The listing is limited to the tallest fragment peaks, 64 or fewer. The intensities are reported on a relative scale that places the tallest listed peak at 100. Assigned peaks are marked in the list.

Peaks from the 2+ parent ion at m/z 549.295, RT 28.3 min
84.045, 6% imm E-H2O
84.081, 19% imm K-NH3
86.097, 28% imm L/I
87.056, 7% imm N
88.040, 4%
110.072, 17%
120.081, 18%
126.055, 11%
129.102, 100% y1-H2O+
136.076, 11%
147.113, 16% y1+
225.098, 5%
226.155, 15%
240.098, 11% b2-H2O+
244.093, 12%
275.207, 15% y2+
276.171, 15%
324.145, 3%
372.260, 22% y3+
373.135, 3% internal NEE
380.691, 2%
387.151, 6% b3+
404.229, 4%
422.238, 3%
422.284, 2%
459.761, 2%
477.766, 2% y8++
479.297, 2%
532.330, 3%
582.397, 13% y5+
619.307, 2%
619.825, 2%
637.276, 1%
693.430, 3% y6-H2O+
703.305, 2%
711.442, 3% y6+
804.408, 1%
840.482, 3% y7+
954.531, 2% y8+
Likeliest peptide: (+42.01)-TNEEPLPKK
Chance of being right: 99%
Next best: none found
Elemental formula: C48H80N12O17; Monoisotopic mass: 1096.5764 Da; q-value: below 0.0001; From protein: Pre-mRNA-splicing regulator WTAP (Wtap, Q9ER69); Protein positions: 2-10; Protein's organism: Mus musculus; Residues whose order the peaks leave open: P5-L6

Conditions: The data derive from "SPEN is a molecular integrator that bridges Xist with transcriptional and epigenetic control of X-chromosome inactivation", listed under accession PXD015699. Sample from Mus musculus. Conditions of this sample: material: nuclear extract; extract: GFP-trap immunoprecipitate. Digestion: trypsin. Data were collected with HCD fragmentation on Q Exactive HF-X.